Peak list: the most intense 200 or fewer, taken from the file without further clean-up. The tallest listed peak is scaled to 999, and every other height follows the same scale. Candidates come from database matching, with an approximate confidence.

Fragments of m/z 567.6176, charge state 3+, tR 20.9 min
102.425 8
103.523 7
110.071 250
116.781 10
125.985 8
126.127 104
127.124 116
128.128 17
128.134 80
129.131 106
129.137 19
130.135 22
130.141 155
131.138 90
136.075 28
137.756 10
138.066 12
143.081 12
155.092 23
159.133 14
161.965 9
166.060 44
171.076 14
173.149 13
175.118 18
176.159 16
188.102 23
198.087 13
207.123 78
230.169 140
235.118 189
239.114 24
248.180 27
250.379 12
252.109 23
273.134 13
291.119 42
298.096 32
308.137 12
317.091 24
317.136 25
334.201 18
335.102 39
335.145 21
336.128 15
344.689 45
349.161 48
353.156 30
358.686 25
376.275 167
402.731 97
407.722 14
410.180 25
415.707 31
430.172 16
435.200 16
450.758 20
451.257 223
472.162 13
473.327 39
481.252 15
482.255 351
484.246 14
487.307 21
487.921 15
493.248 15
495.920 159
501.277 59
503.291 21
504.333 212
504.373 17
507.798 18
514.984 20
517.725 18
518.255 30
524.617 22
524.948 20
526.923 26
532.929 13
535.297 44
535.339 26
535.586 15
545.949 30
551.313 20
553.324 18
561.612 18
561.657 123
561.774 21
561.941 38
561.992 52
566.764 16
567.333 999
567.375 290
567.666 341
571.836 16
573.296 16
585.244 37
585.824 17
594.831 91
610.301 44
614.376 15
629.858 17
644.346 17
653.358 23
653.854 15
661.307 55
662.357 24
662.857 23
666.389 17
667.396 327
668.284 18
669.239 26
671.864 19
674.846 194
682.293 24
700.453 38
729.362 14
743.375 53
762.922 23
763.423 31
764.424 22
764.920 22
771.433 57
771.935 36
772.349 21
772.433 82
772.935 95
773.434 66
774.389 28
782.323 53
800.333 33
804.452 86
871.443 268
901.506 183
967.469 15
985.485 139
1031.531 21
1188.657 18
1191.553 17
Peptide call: NTHC[Carbamidomethyl]SSLPHYQK[TMT6plex]
Confidence: 0.99
PTMs: carbamidomethylation on C4 and a TMT 6/10/11-plex tag on K12
Chemical formula: C70[13C]4H114N21[15N]O22S
Monoisotopic mass: 1699.8303 Da
Mass error: +0.4 ppm
Share of listed intensity explained: 44%
Cleavages seen: 10 of 11
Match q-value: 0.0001
Organism: Felis catus
Observed mass: 1699.831 Da
Order not shown by the fragments: N1-T2
Fragment annotation:
m/z 110.07: Imm-H
m/z 126.13: reporter
m/z 127.12: reporter
m/z 128.13: reporter
m/z 128.13: reporter
m/z 129.13: reporter
m/z 129.14: reporter
m/z 130.14: reporter
m/z 130.14: reporter
m/z 131.14: reporter
m/z 136.08: Imm-Y
m/z 188.10: a2
m/z 198.09: b2-H2O
m/z 207.12: int PH-CO
m/z 230.17: whole tag
m/z 235.12: int PH
m/z 239.11: int TH
m/z 298.10: int HC[Carbamidomethyl]
m/z 317.09: int C[Carbamidomethyl]SS-H2O
m/z 334.20: y3++
m/z 335.10: int C[Carbamidomethyl]SS
m/z 335.15: b3-H2O
m/z 336.13: b3-NH3
m/z 353.16: b3
m/z 376.28: y1
m/z 402.73: y4++
m/z 451.26: y5++
m/z 472.16: int HC[Carbamidomethyl]SS
m/z 487.31: y2-NH3
m/z 495.92: y10+++
m/z 504.33: y2
m/z 507.80: y6++
m/z 517.73: b9++
m/z 551.31: y7++
m/z 561.61: precursor-H2O+++
m/z 561.94: precursor-NH3+++
m/z 585.82: y8-H2O++
m/z 594.83: y8++
m/z 667.40: y3
m/z 669.24: b6-H2O
m/z 674.85: y9++
m/z 743.38: y10++
m/z 782.32: b7-H2O
m/z 800.33: b7
m/z 804.45: y4
m/z 901.51: y5
m/z 1188.66: y8

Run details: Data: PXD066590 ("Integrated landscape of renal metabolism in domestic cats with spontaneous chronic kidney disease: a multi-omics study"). Organism of origin: Felis catus. Conditions of this sample: material: kidney cortex. The proteins were cleaved with trypsin. Measurements were performed with Orbitrap Fusion Lumos as the instrument.